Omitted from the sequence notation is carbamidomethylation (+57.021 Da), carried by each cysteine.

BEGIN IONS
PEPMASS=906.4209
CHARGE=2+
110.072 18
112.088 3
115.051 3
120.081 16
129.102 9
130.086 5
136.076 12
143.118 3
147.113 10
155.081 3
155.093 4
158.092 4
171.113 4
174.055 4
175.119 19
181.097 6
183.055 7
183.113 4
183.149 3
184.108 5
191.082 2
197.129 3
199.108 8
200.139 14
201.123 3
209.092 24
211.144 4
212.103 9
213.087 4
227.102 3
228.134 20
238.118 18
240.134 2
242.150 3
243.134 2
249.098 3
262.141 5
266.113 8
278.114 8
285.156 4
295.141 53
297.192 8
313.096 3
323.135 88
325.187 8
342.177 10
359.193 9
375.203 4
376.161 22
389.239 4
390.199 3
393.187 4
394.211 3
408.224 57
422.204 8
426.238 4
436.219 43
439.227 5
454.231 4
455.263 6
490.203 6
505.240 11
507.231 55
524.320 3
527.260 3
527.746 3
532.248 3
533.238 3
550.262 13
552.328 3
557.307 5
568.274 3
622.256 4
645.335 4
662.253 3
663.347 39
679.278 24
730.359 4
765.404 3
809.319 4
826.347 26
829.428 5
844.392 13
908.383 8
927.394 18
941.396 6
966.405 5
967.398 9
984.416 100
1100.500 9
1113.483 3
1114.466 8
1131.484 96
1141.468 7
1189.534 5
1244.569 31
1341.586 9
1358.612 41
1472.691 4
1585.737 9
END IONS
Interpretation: EPGGLNLFGTFGDNW[+31.9898]R
Confidence: 90%
PTMs: dioxidation on W15 | Formula: C81H114N22O26 | Theoretical neutral mass: 1810.8275 Da | Precursor mass error: -0.1 ppm | Share of listed intensity explained: 68% | Precursor neutral mass: 1810.827 Da | Order not shown by the fragments: E1-P2, G3-L5
Explained peaks:
175.119: y1
393.187: y2
507.231: y3
622.256: y4
679.278: y5
826.347: y6
927.394: y7
984.416: y8
1131.484: y9
1244.569: y10
1358.612: y11
1585.737: y14
227.102: b2
454.231: b5
568.274: b6
158.092: y1-NH3
376.161: y2-NH3
490.203: y3-NH3
662.253: y5-NH3
809.319: y6-NH3
966.405: y8-H2O
967.398: y8-NH3
1113.483: y9-H2O
1114.466: y9-NH3
1341.586: y11-NH3
209.092: b2-H2O
266.113: b3-H2O
323.135: b4-H2O
436.219: b5-H2O
550.262: b6-H2O
663.347: b7-H2O
199.108: a2
115.051: internal GG
143.118: internal GL-CO
155.081: internal PG
171.113: internal GL
200.139: internal LN-CO
212.103: internal PGG
228.134: internal LN
285.156: internal GLN
325.187: internal PGGL
342.177: internal GGLN
375.203: internal NLF
439.227: internal PGGLN
112.088: immonium R-NH3
120.081: immonium F

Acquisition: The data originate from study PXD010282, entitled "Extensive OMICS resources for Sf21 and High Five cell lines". The study's record names Spodoptera frugiperda and Trichoplusia ni. Digestion of the proteins employed trypsin. The software merged each recognised isotope cluster into one peak at charge 1.